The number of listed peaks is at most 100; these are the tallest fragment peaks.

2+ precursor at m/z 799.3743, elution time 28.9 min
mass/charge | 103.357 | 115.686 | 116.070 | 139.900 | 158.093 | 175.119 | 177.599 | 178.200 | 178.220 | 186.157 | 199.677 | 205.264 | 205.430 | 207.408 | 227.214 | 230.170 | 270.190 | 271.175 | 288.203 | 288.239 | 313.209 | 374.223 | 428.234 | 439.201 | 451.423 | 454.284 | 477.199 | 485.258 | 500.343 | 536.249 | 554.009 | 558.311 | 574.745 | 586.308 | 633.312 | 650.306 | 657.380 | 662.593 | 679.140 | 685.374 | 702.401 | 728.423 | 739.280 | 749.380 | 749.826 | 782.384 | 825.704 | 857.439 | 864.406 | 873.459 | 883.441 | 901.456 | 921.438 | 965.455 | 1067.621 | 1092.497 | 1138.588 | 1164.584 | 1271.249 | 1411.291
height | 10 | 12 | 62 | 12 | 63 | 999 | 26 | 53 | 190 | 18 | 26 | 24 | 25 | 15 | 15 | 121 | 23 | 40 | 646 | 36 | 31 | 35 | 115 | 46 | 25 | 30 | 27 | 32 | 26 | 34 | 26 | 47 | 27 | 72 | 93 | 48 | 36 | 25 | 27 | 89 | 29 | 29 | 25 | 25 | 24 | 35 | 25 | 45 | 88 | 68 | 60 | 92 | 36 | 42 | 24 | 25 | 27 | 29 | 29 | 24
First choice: (tmt)-M(ox)DGTVDTPPC(triox)LR (0.90)
Modifications: a TMT 6/10/11-plex tag on the N-terminus, oxidation on M1 and trioxidation on C10
Formula: C61[13C]4H109N16[15N]O25S2
Monoisotopic mass: 1596.7326 Da
Backbone bonds with an ion: 8 of 11
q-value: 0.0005
Organism: Mus musculus
Precursor neutral mass: 1596.734 Da
Residues the ladder does not order: M1-T4
Assignments:
| m/z | ion |
|---|---|
| 158.093 | y1-NH3 |
| 175.119 | y1 |
| 230.170 | tag ion |
| 271.175 | y2-NH3 |
| 288.203 | y2 |
| 439.201 | y3 |
| 485.258 | b3-CH4SO |
| 536.249 | y4 |
| 586.308 | b4-CH4SO |
| 633.312 | y5 |
| 650.306 | b4 |
| 685.374 | b5-CH4SO |
| 749.380 | b5 |
| 864.406 | b6 |
| 901.456 | b7-CH4SO |
| 965.455 | b7 |

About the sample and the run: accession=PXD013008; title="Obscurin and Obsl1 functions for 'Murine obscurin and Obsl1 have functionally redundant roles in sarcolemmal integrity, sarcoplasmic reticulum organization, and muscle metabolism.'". The sample analysed here came from Mus musculus. Enzyme: trypsin. Peptides were fragmented with HCD and the spectra were recorded on LTQ Orbitrap Elite.